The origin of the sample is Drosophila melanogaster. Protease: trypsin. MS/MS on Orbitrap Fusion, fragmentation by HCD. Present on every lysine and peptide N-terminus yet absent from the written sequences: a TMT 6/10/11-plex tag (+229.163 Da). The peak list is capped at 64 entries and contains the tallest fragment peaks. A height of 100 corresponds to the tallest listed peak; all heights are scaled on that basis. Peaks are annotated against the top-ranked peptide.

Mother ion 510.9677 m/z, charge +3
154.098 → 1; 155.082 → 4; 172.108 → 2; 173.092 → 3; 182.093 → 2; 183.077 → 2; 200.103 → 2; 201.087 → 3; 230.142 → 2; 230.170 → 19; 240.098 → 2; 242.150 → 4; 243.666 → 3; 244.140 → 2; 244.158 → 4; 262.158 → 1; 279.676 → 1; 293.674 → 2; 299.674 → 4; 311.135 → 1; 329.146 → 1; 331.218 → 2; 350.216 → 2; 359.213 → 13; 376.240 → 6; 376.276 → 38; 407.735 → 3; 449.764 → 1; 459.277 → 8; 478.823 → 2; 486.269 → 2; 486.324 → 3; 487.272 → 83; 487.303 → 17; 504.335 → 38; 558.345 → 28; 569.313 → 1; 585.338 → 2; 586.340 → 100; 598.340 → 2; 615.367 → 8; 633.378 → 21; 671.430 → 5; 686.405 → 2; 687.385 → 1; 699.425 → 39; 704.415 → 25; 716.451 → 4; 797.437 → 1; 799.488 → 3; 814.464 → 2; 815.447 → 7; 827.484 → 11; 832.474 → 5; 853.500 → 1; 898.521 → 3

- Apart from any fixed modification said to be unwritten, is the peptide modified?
  No reportable modification.

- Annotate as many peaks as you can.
  y1 +K at 376.276, y2 +Q at 504.335, y3 +E at 633.378, y4 +A at 704.415, y5 +Q at 832.474, b1 +E at 359.213, b2 +Q at 487.272, b3 +V at 586.340, b4 +L at 699.425, b5 +Q at 827.484, b6 +A at 898.521, y2-H2O at 486.324, y2-NH3 at 487.303, y2-NH3++ at 244.158, y3-H2O at 615.367, y4-H2O at 686.405, y4-NH3 at 687.385, y5-H2O at 814.464, y5-NH3 at 815.447, y5-H2O++ at 407.735, b3-NH3 at 569.313, a1 at 331.218, a2 at 459.277, a3 at 558.345, a4 at 671.430, a5 at 799.488, internal QA-CO at 172.108, internal AE-CO at 173.092, internal AE-H2O at 183.077, internal QA at 200.103, internal AE at 201.087, internal LQ at 242.150, internal QAE-H2O at 311.135, internal QAE at 329.146, whole tag at 230.170

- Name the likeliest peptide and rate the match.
  #1 EQVLQAEQK	99%

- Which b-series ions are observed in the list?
  b1, b2, b3, b4, b5 and b6.